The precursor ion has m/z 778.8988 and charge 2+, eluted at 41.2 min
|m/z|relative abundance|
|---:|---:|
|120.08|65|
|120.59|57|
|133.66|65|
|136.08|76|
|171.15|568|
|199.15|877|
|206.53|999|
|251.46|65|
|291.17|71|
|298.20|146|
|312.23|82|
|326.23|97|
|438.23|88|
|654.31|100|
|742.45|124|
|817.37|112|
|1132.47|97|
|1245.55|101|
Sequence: VVILDEAYSEFSGK
Match confidence: fairly confident, 90%
Modifications: none
Molecular formula: C71H109N15O24
Theoretical neutral mass: 1555.7770 Da
Precursor error: +3.9 ppm
Backbone bonds with an ion: 6 of 13
Organism: Pyrococcus furiosus
Residues whose order the peaks leave open: V1-I3, D5-A7, S9-E10, S12-K14
Peak identities: {"171.15": "a2+", "817.37": "y7+", "1245.55": "y11+", "654.31": "y6+", "1132.47": "y10+", "438.23": "y4+", "312.23": "b3+", "136.08": "imm. Y", "291.17": "y3+", "120.08": "imm. F"}

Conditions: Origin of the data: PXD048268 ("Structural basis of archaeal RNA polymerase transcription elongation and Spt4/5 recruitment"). organism=Pyrococcus furiosus. Structure-function study of archaeal RNA polymerase and Spt4/5 in Pyrococcus furiosus. Affinity purification-mass spectrometry compared His-tagged RNA polymerase (rpoD-tagged strain) pulldowns with a His-tag-only control strain to identify interacting proteins, four replicates each. The sample: material: His-tag affinity eluate from cell lysate; genotype: His-tagged rpoD (RNA polymerase subunit D); treatment: pulldown bait: His-tagged RNA polymerase; time: 12 hours growth; medium: half-strength SME with yeast extract, peptone, pyruvate; setting: 95 °C, anaerobic. Proteolysis was carried out with trypsin. Spectra were acquired on Q Exactive HF.